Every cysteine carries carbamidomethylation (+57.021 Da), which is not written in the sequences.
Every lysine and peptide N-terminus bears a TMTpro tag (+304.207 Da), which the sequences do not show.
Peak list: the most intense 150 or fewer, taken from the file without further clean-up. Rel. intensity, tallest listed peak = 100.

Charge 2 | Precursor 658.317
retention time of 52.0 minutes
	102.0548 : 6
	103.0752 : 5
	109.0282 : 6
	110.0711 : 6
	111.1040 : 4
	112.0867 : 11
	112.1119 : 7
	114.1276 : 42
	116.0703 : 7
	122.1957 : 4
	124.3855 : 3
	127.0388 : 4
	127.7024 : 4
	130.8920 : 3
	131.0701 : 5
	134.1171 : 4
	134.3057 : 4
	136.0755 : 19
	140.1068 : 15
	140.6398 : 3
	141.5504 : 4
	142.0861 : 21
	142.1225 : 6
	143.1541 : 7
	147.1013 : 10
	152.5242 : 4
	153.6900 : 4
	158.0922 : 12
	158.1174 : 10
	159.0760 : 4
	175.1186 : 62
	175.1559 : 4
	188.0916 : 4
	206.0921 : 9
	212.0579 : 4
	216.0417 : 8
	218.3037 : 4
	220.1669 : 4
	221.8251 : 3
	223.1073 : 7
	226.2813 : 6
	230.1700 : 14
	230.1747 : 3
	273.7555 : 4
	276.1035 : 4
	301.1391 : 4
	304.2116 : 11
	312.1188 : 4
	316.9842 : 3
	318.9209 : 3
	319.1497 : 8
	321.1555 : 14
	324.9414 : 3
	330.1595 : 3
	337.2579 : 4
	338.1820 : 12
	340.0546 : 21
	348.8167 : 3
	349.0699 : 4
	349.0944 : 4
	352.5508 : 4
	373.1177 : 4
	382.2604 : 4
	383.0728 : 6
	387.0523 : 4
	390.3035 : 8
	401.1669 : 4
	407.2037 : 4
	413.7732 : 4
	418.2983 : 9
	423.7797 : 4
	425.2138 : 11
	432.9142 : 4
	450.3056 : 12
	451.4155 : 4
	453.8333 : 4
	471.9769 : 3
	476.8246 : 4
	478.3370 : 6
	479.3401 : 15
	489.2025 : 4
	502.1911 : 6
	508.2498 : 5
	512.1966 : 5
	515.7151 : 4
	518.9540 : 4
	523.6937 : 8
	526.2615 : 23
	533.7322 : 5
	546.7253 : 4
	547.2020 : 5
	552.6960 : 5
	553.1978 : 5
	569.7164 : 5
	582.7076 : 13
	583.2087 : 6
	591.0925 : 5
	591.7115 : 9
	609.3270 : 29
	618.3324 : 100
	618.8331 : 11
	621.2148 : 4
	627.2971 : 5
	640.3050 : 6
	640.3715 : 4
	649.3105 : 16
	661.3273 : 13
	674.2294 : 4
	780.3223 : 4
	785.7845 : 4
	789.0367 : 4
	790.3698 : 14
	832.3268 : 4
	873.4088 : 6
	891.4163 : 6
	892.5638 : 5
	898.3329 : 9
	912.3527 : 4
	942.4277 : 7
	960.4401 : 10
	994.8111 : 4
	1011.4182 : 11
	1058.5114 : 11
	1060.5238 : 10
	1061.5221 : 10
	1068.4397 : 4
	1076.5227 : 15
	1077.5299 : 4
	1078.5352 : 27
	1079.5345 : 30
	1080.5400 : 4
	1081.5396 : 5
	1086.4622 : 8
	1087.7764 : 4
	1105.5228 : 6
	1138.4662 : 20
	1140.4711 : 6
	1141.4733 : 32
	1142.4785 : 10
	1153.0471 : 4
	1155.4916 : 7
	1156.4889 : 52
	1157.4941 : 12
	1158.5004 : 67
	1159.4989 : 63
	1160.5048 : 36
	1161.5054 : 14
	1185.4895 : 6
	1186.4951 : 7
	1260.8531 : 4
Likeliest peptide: LY[+79.9663]ETSYR
Confidence: confident
Other possibilities: nothing close
Molecular formula: C50[13C]7H88N11[15N]2O20P; Calculated monoisotopic mass: 1314.6182 Da; Matched intensity: 21%; Bonds covered: 6 of 6; Protein match: General transcription factor 3C polypeptide 4 (GTF3C4, Q9UKN8); Protein positions: 216-222; Stretches of unproven order: none
Peak labels: 175.1186 [y1], 338.1820 [y2], 425.2138 [y3], 526.2615 [y4], 898.3329 [y6], 418.2983 [b1], 661.3273 [b2], 790.3698 [b3], 891.4163 [b4], 158.0922 [y1-NH3], 321.1555 [y2-NH3], 407.2037 [y3-H2O], 508.2498 [y4-H2O], 319.1497 [y5-H2O^2+], 873.4088 [b4-H2O], 960.4401 [b5-H2O], 390.3035 [a1], 609.3270 [precursor-H3PO4^2+], 649.3105 [precursor-H2O^2+], 102.0548 [E immonium], 112.0867 [R-NH3 immonium], 136.0755 [Y immonium], 216.0417 [Y(ph) immonium]

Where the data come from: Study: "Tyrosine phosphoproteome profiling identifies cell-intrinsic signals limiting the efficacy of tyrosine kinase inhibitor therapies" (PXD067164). Source species: Homo sapiens. Recorded for this sample: material: cultured cancer cells; medium: RPMI-1640 with 10% FBS; extract: phosphotyrosine peptide immunoprecipitation then Fe-NTA enrichment. The proteins had been digested by trypsin. The spectra come from Orbitrap Exploris 480, and fragmentation was by HCD.